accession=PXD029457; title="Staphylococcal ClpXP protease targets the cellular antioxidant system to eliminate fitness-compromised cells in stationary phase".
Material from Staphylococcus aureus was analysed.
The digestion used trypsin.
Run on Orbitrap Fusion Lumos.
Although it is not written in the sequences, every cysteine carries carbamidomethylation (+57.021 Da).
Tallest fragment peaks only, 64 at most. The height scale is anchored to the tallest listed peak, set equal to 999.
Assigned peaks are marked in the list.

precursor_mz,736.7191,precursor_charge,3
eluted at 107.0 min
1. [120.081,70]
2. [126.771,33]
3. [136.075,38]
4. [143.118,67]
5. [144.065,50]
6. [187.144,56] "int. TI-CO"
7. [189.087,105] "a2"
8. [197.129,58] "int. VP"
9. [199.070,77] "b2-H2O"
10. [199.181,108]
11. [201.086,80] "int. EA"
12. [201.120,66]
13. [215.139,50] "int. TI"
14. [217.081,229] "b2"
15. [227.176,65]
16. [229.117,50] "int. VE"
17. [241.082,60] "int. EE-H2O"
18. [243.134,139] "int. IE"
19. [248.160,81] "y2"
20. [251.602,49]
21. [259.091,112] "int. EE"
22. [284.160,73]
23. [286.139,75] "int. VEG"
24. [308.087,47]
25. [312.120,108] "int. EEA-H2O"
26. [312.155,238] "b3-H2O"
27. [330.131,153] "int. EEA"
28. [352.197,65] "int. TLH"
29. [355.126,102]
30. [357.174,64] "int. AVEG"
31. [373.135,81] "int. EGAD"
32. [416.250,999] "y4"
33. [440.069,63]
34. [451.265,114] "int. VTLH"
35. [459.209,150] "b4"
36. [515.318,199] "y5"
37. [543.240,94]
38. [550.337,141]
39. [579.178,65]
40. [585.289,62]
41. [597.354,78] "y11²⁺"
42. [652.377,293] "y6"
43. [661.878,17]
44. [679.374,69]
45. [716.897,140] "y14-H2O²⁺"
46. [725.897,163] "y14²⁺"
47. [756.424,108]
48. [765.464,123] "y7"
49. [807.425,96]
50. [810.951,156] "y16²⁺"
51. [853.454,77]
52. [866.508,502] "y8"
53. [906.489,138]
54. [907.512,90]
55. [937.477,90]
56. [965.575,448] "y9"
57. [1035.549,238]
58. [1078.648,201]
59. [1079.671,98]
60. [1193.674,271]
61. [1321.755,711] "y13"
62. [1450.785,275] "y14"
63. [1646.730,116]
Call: DTIEEAVEGADIVTLHVPATK
Match confidence: 99%
PTMs: none
Precursor error: +1.5 ppm
Residues the ladder does not order: D1-T2, I3-E4, A6-V7, G9-A10, D11-I12, P18-A19, T20-K21